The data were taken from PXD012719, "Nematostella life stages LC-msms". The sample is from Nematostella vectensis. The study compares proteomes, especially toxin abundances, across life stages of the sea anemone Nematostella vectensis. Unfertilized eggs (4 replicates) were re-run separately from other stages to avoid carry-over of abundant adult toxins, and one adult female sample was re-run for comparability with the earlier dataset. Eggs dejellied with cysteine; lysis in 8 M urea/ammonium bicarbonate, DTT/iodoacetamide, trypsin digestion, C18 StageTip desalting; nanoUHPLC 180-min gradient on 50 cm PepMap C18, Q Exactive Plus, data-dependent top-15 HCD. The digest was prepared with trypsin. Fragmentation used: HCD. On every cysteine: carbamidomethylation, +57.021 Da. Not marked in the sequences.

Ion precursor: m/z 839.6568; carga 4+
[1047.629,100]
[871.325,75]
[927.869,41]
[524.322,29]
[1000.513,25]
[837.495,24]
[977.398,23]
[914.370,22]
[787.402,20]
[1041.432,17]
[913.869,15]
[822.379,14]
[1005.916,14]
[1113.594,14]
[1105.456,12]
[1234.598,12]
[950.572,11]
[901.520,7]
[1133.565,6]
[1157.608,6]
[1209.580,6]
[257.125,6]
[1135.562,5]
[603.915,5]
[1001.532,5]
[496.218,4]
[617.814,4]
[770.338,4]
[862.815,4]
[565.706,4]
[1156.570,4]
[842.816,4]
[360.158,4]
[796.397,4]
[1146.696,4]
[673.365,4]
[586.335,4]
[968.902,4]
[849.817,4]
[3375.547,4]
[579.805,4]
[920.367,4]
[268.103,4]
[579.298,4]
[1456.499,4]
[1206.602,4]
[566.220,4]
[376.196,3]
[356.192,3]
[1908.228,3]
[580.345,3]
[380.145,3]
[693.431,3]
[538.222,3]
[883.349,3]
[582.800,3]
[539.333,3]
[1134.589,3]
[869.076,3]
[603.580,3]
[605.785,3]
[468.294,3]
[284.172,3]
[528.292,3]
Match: unassigned